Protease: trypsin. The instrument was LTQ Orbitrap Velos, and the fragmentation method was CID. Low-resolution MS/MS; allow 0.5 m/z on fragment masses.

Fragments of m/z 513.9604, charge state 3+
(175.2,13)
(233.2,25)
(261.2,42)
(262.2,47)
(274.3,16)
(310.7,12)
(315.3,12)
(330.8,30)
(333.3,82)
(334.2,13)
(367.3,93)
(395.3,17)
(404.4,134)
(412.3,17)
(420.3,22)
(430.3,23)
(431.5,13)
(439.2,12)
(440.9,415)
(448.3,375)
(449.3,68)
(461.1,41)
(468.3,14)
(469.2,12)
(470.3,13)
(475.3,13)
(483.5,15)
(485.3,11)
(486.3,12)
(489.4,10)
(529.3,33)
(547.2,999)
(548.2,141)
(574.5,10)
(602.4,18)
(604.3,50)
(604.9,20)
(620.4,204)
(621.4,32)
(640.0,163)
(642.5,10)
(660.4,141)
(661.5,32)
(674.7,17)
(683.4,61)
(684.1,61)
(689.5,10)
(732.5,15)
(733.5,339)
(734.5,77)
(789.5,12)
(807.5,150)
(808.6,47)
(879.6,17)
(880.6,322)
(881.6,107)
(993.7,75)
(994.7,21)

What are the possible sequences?
(itraq8)-DSLIFLVDASR (99%)

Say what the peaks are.
262.2 -> y2, 330.8 -> y6++, 333.3 -> y3, 367.3 -> b4++, 404.4 -> y7++, 420.3 -> b1, 430.3 -> y4-H2O, 440.9 -> b5++, 448.3 -> y4, 449.3 -> y4 M+1, 461.1 -> y8++, 529.3 -> y5-H2O, 547.2 -> b7++, 620.4 -> b3, 621.4 -> b3 M+1, 640.0 -> b9++, 660.4 -> y6, 661.5 -> y6 M+1, 683.4 -> b10++, 733.5 -> b4, 734.5 -> b4 M+1, 807.5 -> y7, 808.6 -> y7 M+1, 880.6 -> b5, 881.6 -> b5 M+1, 993.7 -> b6, 994.7 -> b6 M+1

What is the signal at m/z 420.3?
m/z 420.3 is b1: the first residue (D), charge 1+.